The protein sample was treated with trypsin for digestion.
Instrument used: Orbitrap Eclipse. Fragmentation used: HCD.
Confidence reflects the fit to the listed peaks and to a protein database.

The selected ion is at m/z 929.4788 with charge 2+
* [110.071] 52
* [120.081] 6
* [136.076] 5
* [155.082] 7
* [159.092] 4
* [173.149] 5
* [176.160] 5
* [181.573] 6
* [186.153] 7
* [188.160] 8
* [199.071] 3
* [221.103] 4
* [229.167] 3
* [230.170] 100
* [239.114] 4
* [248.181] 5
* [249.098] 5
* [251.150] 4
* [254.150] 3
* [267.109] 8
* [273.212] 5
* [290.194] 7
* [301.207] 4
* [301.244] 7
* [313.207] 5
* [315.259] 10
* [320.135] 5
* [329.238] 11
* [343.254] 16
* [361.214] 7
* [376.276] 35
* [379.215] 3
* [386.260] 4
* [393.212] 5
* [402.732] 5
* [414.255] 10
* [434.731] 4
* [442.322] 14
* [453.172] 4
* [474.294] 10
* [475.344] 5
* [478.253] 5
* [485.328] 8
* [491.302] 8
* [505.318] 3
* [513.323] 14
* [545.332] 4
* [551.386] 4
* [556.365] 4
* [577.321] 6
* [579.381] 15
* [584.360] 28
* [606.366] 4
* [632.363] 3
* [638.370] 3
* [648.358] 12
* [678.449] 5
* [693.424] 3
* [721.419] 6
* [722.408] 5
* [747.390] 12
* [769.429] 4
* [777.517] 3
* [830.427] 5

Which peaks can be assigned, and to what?
tag ion at 230.17 | a1 at 315.26 | b1 at 343.25 | y1 at 376.28 | b2 at 474.29 | y2 at 475.34 | b3 at 545.33 | b4 at 632.36 | y4 at 722.41 | b5 at 747.39 | b6-64 at 830.43

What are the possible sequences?
#1 (+229.16)-LMASDM(+15.99)IESC(+57.02)VK(+229.16) | 99%

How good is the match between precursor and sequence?
The error is -1.1 ppm relative to the theoretical m/z of 929.4799.

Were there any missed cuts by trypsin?
Zero.